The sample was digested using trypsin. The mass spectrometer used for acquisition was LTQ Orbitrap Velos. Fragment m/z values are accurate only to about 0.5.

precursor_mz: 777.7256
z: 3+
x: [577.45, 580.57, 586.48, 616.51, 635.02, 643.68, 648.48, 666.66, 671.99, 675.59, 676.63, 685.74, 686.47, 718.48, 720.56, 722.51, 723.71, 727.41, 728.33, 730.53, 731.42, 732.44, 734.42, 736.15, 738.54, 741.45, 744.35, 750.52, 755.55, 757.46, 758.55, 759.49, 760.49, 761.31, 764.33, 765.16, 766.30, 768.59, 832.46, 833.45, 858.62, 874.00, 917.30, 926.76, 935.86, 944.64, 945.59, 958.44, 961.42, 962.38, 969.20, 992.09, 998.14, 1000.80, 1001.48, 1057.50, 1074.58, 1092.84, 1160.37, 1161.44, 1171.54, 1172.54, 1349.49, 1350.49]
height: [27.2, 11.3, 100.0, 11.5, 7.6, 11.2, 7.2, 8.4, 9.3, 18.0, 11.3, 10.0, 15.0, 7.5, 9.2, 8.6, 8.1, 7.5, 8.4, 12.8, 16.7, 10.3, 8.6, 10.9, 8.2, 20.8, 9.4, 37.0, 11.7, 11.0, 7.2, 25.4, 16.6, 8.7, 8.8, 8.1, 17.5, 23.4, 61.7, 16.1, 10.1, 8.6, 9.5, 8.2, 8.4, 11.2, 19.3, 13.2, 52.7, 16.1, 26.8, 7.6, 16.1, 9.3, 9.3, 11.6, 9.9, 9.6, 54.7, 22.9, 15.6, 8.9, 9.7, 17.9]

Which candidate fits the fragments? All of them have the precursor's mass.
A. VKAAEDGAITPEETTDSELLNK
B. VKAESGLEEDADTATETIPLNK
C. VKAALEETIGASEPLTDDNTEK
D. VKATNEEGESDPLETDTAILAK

Option D: VKATNEEGESDPLETDTAILAK.

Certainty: firm
Marked peaks: 586.48: y11 2+, 635.02: y12-H2O 2+, 685.74: b13 2+, 731.42: y7, 732.44: y7 isotope, 741.45: b14-H2O 2+, 744.35: a7, 750.52: b14 2+, 832.46: y8, 833.45: y8 isotope, 858.62: b16 2+, 944.64: b18 2+, 958.44: b9, 961.42: y9, 962.38: y9 isotope, 992.09: b19-H2O 2+, 1057.50: b20 2+ or y10-NH3, 1074.58: y10, 1160.37: b11, 1161.44: b11 isotope, 1171.54: y11, 1172.54: y11 isotope